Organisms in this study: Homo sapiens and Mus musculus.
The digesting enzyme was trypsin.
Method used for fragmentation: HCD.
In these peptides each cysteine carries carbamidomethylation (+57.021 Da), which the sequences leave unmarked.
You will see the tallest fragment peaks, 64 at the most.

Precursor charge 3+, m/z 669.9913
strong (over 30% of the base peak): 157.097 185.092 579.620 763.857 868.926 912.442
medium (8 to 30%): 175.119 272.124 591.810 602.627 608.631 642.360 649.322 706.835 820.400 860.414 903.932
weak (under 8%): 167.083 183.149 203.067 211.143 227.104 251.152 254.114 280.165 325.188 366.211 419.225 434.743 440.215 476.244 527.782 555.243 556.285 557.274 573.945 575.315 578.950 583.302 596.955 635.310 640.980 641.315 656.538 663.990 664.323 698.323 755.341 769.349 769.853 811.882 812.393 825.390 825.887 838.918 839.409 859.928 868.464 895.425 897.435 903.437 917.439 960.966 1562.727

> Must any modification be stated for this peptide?
No, none to report.

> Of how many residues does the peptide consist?
Length: 17 residues.

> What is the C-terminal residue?
Arginine, symbol R.

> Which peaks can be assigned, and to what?
mz,ion
157.10,a_2
167.08,b_2-H2O
175.12,y_1
183.15,int(PL-CO)
185.09,b_2
211.14,int(PL)
254.11,b_3-H2O
272.12,b_3
325.19,int(PLN)
366.21,y_6^2+
434.74,y_7^2+
440.22,int(PLND)
476.24,y_4
527.78,y_8^2+
555.24,int(PLNDD)
575.32,y_5
579.62,y_14^3+
583.30,y_9-NH3^2+
591.81,y_9^2+
608.63,y_15^3+
640.98,y_16^3+
641.32,y_16^3+ isotope
649.32,y_10^2+
663.99,p-H2O^3+
664.32,p-NH3^3+
698.32,y_11-NH3^2+
706.84,y_11^2+
755.34,y_12-NH3^2+
763.86,y_12^2+
811.88,y_13-NH3^2+
820.40,y_13^2+
859.93,y_14-H2O^2+
860.41,y_14-NH3^2+
868.93,y_14^2+
903.44,y_15-H2O^2+
903.93,y_15-NH3^2+
912.44,y_15^2+
960.97,y_16^2+

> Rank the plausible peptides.
SPSPLNDDQWHRVTAER
Match probability: 99%